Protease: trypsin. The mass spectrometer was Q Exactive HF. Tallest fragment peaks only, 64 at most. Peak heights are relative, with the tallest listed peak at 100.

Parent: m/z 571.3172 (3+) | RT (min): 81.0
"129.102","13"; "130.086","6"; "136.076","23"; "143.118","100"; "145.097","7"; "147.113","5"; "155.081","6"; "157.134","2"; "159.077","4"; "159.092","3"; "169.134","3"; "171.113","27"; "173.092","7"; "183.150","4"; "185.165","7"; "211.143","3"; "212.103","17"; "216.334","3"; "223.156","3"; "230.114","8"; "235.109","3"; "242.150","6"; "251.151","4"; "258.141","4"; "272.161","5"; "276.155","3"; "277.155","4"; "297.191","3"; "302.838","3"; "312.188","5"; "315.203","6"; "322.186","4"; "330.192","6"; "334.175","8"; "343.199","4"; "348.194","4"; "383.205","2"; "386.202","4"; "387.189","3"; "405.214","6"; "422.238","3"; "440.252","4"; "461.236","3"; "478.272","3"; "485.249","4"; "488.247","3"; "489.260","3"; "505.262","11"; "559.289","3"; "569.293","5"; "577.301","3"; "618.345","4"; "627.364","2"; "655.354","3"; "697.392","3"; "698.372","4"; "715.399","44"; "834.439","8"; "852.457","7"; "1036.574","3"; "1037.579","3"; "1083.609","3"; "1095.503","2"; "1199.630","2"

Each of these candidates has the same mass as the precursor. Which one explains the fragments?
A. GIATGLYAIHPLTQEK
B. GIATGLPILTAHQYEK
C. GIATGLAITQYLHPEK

Option: A; peptide: GIATGLYAIHPLTQEK. b and y ions matched to peaks: 10 for A, 6 for B and 6 for C.

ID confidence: confident, 99%
Peak annotations: 147.113 y1, 276.155 y2, 505.262 y4, 618.345 y5, 715.399 y6, 852.457 y7, 1036.574 y9, 171.113 b2, 242.150 b3, 343.199 b4, 129.102 y1-H2O, 130.086 y1-NH3, 386.202 y3-H2O, 387.189 y3-NH3, 697.392 y6-H2O, 698.372 y6-NH3, 834.439 y7-H2O, 143.118 a2, 315.203 a4, 145.097 internal AT-CO, 155.081 internal AT-H2O, 159.077 internal TG, 173.092 internal AT, 183.150 internal PL-CO, 211.143 internal PL, 212.103 internal TQ-H2O, 223.156 internal IH-CO, 230.114 internal TQ, 235.109 internal YA, 251.151 internal IH, 272.161 internal TGL, 277.155 internal LY, 322.186 internal AIH, 334.175 internal GLY, 348.194 internal LYA, 405.214 internal GLYA, 440.252 internal PLTQ, 485.249 internal YAIH, 569.293 internal PLTQE, 136.076 immonium Y, 1037.579 y9 iso1